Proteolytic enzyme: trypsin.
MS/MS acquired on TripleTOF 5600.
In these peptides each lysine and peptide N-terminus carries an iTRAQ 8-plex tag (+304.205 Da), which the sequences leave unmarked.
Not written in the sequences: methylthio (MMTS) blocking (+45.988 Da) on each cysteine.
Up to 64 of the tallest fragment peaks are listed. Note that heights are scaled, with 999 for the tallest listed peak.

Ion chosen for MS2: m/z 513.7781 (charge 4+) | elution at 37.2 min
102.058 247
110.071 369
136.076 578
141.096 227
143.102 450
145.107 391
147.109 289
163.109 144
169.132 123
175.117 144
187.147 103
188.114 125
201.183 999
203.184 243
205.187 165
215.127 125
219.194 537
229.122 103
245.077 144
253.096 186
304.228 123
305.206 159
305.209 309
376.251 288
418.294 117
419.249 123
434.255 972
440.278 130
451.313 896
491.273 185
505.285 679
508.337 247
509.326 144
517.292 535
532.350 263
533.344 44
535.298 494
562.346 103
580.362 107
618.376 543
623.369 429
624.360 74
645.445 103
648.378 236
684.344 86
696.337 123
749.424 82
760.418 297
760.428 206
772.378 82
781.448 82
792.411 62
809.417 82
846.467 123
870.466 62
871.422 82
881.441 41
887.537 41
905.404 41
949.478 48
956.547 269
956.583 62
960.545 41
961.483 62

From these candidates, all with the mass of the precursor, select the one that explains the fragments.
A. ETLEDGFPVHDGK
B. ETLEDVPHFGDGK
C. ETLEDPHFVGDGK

A, that is, ETLEDGFPVHDGK. A count of matched b and y ions gives 9 for A, 6 for B and 6 for C.

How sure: secure
Matched peaks:
b1 434.255
y1 451.313
b2-H2O 517.292
b2 535.298
y3 623.369
H immonium 110.071
y6 956.547
y2 508.337
b3 648.378
y4 760.428
b6 949.478